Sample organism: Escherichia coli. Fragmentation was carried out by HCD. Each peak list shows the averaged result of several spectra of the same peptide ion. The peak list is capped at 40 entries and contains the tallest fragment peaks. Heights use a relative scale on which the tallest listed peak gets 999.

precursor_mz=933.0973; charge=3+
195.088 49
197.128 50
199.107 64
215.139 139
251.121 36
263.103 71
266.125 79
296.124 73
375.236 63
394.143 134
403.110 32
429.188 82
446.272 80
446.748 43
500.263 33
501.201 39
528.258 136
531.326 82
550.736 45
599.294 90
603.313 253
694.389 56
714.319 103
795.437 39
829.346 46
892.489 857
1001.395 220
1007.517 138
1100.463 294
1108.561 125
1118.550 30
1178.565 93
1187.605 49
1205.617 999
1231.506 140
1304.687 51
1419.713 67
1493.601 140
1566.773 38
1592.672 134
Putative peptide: GHAYVADN(deam)GDVMFDVPTDPTYGVLSR (99%)
Chemical formula: C123H181N31O42S
Matched intensity: 91%
Backbone bonds with an ion: 20 of 25
Source protein: Cysteine--tRNA ligase (cysS, P21888)
Position in protein: 132-157
Organism: Escherichia coli
Residues whose order the peaks leave open: G1-H2, G9-D10, G22-V23, L24-R26
Marked peaks:
195.088 49 b2
197.128 50 internal VP
199.107 64 internal PT
215.139 139 none
251.121 36 none
263.103 71 internal FD
266.125 79 b3
296.124 73 none
375.236 63 y3
394.143 134 internal MFD
403.110 32 internal DN(deam)GD
429.188 82 b4
446.272 80 none
446.748 43 y8(2+)
500.263 33 a5
501.201 39 b10(2+)
528.258 136 b5
531.326 82 y5
550.736 45 b11(2+)
599.294 90 b6
603.313 253 y11(2+)
694.389 56 y6
714.319 103 b7
795.437 39 y7
829.346 46 b8
892.489 857 y8
1001.395 220 b10
1007.517 138 y9
1100.463 294 b11
1108.561 125 y10
1118.550 30 none
1178.565 93 none
1187.605 49 y11-18
1205.617 999 y11
1231.506 140 b12
1304.687 51 y12
1419.713 67 y13
1493.601 140 b14
1566.773 38 y14
1592.672 134 b15